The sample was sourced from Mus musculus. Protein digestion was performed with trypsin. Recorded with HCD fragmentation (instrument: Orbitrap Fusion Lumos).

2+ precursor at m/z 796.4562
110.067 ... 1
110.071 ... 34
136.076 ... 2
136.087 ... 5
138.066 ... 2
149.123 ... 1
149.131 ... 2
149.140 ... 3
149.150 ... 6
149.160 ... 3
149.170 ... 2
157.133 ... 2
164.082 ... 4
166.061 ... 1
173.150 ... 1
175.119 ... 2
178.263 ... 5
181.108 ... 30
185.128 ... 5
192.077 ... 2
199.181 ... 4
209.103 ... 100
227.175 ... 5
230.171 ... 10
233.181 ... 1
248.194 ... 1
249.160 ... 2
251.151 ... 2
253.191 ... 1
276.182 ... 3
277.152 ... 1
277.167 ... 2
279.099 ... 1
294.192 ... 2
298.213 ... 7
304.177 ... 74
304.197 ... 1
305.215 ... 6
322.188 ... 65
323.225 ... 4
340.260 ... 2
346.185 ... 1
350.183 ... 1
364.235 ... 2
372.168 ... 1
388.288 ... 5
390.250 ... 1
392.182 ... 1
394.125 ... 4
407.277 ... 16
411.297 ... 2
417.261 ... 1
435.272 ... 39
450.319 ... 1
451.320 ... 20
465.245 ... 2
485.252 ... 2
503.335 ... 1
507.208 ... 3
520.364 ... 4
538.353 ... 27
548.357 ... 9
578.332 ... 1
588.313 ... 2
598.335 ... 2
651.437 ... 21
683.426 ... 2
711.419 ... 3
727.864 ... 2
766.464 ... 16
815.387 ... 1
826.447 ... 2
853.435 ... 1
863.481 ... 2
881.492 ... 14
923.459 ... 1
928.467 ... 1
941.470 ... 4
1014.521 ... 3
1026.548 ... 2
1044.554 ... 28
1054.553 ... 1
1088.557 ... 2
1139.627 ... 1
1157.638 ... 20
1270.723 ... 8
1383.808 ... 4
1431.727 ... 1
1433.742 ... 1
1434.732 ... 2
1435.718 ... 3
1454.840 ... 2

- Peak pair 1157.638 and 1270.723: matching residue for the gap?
  The two peaks differ by 113.085; this matches leucine or isoleucine (L/I), residue mass 113.084.

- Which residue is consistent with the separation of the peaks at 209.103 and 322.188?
  Delta = 113.085; match: leucine or isoleucine (L/I) (residue mass 113.084).

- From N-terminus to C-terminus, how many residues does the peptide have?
  The peptide is 11 residues long.

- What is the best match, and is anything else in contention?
  HALIIYDDLSK(tmtpro)
Probability correct: 99%

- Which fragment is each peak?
  imm H (110.07) | imm Y (136.08) | int(AL-CO) (157.13) | a2+ (181.11) | int(AL) (185.13) | int(LI-CO) (199.18) | b2+ (209.10) | int(LI) (227.18) | int(IY-CO) (249.16) | int(IY) (277.15) | int(YD) (279.10) | a3+ (294.19) | int(ALI) (298.21) | b3-H2O+ (304.18) | whole tag (305.22) | b3+ (322.19) | int(LII) (340.26) | int(IYD) (392.18) | int(YDD) (394.13) | a4+ (407.28) | int(ALII) (411.30) | b4-H2O+ (417.26) | b4+ (435.27) | y1+ (451.32) | int(IYDD) (507.21) | a5+ (520.36) | y2+ (538.35) | b5+ (548.36) | y3+ (651.44) | a6+ (683.43) | b6+ (711.42) | y4+ (766.46) | b7+ (826.45) | y5-H2O+ (863.48) | y5+ (881.49) | b8-H2O+ (923.46) | b8+ (941.47) | y6-H2O+ (1026.55) | y6+ (1044.55) | b9+ (1054.55) | y7-H2O+ (1139.63) | y7+ (1157.64) | y8+ (1270.72) | y9+ (1383.81) | y10+ (1454.84)

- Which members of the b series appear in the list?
  b2, b3, b4, b5, b6, b7, b8 and b9.